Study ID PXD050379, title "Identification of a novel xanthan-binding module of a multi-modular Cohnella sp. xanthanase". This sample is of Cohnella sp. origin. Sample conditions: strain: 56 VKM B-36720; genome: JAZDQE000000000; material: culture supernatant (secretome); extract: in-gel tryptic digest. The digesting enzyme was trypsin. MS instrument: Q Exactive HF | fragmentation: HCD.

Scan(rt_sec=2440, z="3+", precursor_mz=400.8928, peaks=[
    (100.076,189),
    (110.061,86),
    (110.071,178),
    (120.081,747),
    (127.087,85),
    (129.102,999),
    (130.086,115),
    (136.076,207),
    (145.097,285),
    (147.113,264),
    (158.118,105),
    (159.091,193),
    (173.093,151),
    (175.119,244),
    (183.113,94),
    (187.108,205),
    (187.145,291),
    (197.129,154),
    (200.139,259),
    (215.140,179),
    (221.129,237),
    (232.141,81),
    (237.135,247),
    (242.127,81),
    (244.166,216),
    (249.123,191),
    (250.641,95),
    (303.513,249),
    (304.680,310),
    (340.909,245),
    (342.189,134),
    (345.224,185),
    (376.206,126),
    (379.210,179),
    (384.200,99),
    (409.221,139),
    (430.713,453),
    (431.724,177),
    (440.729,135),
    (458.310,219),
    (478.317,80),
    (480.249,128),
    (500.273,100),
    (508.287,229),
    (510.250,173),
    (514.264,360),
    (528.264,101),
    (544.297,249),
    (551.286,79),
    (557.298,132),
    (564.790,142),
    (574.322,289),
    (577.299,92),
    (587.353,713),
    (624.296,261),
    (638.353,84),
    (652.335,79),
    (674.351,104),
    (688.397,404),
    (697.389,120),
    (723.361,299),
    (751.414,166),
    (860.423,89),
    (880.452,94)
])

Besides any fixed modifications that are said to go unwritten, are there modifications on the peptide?
No modifications to list.

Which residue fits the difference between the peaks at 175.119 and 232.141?
The residue matching the gap of 57.022 is glycine (G), residue mass 57.021.

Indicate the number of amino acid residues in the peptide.
Residues: 10.

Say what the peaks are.
175.119 is y1 +R; 232.141 is y2 +G; 379.210 is y3 +F; 510.250 is y4 +M; 624.296 is y5 +N; 723.361 is y6 +V; 860.423 is y7 +H; 430.713 is y7(2+); 480.249 is y8(2+) +V; 544.297 is y9(2+) +K; 478.317 is b4; 110.071 is immonium H; 120.081 is immonium F

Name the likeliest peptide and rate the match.
LKVHVNMFGR
Assignment confidence: near certain, 99%
Could also be: none found